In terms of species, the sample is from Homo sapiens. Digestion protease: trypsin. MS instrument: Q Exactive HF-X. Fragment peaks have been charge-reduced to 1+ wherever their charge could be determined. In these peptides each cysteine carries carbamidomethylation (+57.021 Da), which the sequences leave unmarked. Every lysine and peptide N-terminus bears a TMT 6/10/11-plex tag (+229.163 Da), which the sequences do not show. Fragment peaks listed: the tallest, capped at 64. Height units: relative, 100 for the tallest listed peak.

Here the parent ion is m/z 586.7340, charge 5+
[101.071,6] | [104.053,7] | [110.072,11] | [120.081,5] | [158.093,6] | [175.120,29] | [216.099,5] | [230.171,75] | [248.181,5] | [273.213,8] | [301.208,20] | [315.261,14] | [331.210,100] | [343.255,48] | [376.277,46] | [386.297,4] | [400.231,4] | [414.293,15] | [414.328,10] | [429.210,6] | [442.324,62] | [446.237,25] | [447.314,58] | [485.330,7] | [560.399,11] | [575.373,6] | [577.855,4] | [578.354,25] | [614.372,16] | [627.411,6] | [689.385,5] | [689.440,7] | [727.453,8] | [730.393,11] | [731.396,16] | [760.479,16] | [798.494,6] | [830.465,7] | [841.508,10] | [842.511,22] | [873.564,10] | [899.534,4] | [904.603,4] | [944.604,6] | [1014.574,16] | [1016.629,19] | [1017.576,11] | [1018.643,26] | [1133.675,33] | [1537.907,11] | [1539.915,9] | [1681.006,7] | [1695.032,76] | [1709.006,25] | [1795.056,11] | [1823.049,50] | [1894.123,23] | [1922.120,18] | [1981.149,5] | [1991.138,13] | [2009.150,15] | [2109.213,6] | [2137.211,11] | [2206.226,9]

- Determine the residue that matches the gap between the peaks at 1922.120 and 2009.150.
  The step is 87.030; serine (S) has residue mass 87.032 and matches it.

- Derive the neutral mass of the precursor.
  That works out to 2928.634 Da: (m/z − 1.00728) × 5.

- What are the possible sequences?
  1. GLFKGGDMSKNVSQSQMAK (prob. 0.99)

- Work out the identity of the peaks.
  376.28	y(1) +K
447.31	y(2) +A
578.35	y(3) +M
904.60	b(4)
1018.64	b(6) +GG
1133.68	b(7) +D
1709.01	b(10) +MSK
1823.05	b(11) +N
1922.12	b(12) +V
2009.15	b(13) +S
2137.21	b(14) +Q
689.39	y(4)-NH3
944.60	b(5)-NH3
1991.14	b(13)-H2O
2206.23	b(15)-H2O
1681.01	a(10)
1795.06	a(11)
1894.12	a(12)
1981.15	a(13)
2109.21	a(14)
429.21	internal NVSQ
101.07	immonium Q
104.05	immonium M
120.08	immonium F
230.17	whole tag

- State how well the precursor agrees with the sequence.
  The calculated m/z is 586.7340, so the error is 0.0 ppm.